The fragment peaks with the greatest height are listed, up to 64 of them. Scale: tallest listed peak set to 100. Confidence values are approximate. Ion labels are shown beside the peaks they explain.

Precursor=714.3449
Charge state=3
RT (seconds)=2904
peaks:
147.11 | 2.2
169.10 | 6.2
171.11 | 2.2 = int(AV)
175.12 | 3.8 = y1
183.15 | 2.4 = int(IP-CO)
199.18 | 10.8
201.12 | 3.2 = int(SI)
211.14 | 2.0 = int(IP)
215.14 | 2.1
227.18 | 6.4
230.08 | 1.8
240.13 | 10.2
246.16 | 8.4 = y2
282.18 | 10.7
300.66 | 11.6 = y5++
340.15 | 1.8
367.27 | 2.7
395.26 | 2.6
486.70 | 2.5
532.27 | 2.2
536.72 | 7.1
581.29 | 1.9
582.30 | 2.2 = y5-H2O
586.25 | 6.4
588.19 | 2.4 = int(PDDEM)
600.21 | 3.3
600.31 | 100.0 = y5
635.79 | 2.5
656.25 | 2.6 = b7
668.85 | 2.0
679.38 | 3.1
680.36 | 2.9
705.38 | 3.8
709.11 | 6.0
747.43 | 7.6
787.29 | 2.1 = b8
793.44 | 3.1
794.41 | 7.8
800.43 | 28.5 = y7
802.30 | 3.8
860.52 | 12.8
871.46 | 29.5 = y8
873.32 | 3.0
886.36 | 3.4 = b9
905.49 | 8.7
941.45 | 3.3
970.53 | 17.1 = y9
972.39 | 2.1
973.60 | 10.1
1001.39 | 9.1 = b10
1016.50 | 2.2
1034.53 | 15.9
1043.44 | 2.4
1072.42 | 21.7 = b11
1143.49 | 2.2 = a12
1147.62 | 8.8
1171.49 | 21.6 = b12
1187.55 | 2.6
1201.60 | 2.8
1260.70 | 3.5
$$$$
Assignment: AGAPDDEMVDAVVASIPQEAR
ID confidence: almost certain
Theoretical neutral mass: 2140.0106 Da | Matched intensity: 58% | Bond coverage: 11 of 20 | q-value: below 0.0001 | Organism: Nezara viridula | Precursor neutral mass: 2140.013 Da
Probably co-isolated: APLIESIESTLGAK [z=2] - 147.11 y1; 169.10 b2; 282.18 b3; 395.26 b4; 705.38 y7; 905.49 y9; 1034.53 y10; 1147.62 y11; 1260.70 y12

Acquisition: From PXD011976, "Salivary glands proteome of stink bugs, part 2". This sample is of Nezara viridula origin. Conditions of this sample: material: salivary glands; sex and stage: mature female; extract: soluble protein extract, trypsin digest. Protease: trypsin. The mass spectrometer was Q Exactive Plus.